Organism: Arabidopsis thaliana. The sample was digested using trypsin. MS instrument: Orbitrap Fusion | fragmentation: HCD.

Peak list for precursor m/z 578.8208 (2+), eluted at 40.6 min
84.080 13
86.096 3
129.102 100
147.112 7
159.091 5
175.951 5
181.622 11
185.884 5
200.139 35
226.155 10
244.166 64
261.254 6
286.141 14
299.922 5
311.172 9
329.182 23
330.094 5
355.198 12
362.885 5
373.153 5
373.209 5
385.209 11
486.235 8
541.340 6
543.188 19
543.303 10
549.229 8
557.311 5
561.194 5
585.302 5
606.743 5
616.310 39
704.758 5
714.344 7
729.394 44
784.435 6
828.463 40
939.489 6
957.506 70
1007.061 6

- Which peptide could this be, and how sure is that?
  AKEVLGWEPK
Conf.: high

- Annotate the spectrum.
  84.080	imm(K-NH3)
86.096	imm(L/I)
129.102	y1-H2O
147.112	y1
159.091	imm(W)
200.139	b2
226.155	y2-H2O
244.166	y2
311.172	b3-H2O
329.182	b3
355.198	y3-H2O
373.153	internal GWE
373.209	y3
486.235	internal LGWE
541.340	b5
543.303	y9++
616.310	y5
729.394	y6
784.435	b7
828.463	y7
939.489	y8-H2O
957.506	y8

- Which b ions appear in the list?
  b2, b3, b5 and b7.

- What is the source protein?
  UDP-glucuronic acid decarboxylase 3 (UXS3, Q9FIE8), residues 310 to 319 (other genes whose proteins hold it: 4).

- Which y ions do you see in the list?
  y1, y2, y3, y5, y6, y7, y8 and y9.